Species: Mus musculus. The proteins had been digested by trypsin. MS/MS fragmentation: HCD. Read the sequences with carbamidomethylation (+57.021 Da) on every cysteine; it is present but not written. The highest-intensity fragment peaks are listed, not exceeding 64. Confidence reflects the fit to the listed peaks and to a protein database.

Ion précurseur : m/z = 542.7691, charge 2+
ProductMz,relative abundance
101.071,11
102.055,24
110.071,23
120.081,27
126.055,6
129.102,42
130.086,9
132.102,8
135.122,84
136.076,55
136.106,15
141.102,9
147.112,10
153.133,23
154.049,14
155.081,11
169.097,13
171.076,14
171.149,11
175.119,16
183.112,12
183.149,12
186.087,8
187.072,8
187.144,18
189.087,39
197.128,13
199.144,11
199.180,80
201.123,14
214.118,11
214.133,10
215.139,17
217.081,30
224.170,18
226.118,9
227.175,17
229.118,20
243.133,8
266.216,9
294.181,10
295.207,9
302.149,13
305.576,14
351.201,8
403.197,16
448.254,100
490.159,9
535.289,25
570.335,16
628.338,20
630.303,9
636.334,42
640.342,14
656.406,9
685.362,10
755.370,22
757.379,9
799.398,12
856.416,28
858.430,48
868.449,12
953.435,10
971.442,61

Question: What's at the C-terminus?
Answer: Lysine [K].

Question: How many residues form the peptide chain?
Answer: Residue count: 10.

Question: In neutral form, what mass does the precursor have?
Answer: The calculation (m/z − 1.00728) × 2 returns 1083.524 Da.

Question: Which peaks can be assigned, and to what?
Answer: y1 = 147.112, y2 = 294.181, y3 = 351.201, y4 = 448.254, y5 = 535.289, y6 = 636.334, y7 = 799.398, y8 = 856.416, y9 = 971.442, b2 = 229.118, y1-H2O = 129.102, y1-NH3 = 130.086, y9-H2O = 953.435, a2 = 201.123, internal PGF = 302.149, F immonium = 120.081, Y immonium = 136.076

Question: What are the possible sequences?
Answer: LDGYTSPGFK (confidence 0.99)

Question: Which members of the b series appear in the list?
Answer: b2.